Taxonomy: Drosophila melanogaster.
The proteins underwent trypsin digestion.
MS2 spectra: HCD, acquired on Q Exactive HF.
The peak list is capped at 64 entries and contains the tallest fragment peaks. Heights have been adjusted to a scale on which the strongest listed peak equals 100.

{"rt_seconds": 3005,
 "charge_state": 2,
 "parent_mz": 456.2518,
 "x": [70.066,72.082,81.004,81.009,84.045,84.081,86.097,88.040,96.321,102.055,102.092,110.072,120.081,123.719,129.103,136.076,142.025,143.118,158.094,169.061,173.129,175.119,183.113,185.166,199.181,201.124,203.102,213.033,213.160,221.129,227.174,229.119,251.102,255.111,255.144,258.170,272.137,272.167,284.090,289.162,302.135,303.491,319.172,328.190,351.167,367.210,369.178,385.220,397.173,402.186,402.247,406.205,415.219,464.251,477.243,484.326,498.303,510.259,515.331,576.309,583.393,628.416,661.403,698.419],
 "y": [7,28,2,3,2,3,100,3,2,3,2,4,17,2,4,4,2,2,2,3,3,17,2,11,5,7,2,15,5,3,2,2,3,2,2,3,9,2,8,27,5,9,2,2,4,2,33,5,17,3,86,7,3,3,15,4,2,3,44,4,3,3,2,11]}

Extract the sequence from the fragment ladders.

Precursor m/z 456.2518 at 2+ works out to 910.489 Da neutral mass.

Stepping through the y ions from the C-terminus, beginning from water plus a proton (19.018):
y1 175.119: +156.101 = R
y2 289.162: +114.043 = N
y3 402.247: +113.085 = L/I
y4 515.331: +113.084 = L/I
y5 628.416: +113.085 = L/I
How far from the last y ion to MH+? 283.08 = residues left unassigned

b ladder as read from the N-terminus, with a proton (1.007) as the base:
b 169.061: +168.054 = residues left unassigned
b 284.090: +115.029 = D
b 397.173: +113.083 = L/I
b 510.259: +113.086 = L/I
Beyond the last b ion, up to the whole peptide (MH+, less water): 383.23 = residues left unassigned

Partial sequence: (168.054 Da)DLLLNR. Mass does not tell L from I, so L stands for either.

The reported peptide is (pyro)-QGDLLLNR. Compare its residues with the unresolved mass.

168.054: (pyro)-QG, 168.053 by calculation
Total: 910.487 Da calculated, 910.489 Da from the precursor.

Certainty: 99%
Annotation: immonium L/I 86.097; y3 402.247; y4 515.331; a4 369.178; y2 289.162; b4 397.173; y1 175.119; y2-NH3 272.137; b3 284.090; int(DL-CO) 201.124; y3-NH3 385.220; int(LL-CO) 199.181; b2 169.061; y5 628.416; y4²⁺ 258.170; immonium D 88.040; b5 510.259; int(LL) 227.174; y1-NH3 158.094; a1 84.045; int(DL) 229.119; y4-NH3 498.303